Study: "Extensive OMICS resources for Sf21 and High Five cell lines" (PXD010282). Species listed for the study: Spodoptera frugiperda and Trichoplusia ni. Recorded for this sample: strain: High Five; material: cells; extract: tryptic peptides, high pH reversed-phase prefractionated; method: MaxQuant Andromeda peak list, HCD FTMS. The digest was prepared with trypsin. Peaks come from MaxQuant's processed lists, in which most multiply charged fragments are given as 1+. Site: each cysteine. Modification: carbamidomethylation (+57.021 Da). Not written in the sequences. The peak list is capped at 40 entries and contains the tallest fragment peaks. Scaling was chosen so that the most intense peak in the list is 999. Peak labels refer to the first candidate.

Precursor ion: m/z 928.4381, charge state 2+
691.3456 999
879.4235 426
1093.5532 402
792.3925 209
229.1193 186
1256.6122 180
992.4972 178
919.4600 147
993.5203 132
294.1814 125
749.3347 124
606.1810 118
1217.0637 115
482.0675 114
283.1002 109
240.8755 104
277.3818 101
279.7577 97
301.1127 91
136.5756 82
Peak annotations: y_2 = 294.1814; y_6 = 691.3456; y_7 = 792.3925; y_8 = 879.4235; y_9 = 992.4972; y_10 = 1093.5532; y_11 = 1256.6122; b_2 = 229.1193; DAN internal = 301.1127
Candidates:
* LDANGEYTLSTPNGEFK - secure, 99%
PTMs: none
Theoretical neutral mass: 1854.8636 Da
Matched intensity: 69%
Protein match: Glycine--tRNA ligase (LOC113494610, A0A7E5VKI3)
Location: 530-546
Measured neutral mass: 1854.862 Da